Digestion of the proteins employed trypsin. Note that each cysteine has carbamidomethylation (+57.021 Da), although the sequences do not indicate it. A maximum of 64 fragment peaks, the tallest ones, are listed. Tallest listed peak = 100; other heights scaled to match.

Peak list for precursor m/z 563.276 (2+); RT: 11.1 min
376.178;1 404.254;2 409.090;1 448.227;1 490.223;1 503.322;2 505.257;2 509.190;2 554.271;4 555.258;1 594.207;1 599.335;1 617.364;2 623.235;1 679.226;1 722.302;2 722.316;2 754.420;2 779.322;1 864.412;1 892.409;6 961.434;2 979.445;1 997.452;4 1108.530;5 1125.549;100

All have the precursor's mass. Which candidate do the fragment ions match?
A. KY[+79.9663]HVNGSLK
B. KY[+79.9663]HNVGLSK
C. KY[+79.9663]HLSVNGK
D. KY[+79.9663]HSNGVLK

(B)

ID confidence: 99%
Fragment matches:
1125.549	prec
892.409	b7
997.452	y8
554.271	prec-H2O^2+
722.302	b5
404.254	y4
509.190	b3
503.322	y5
617.364	y6
961.434	b8-H2O
754.420	y7
979.445	b8
623.235	b4
779.322	b6
864.412	a7
594.207	internal-Y[+79.9663]HNV
490.223	b8^2+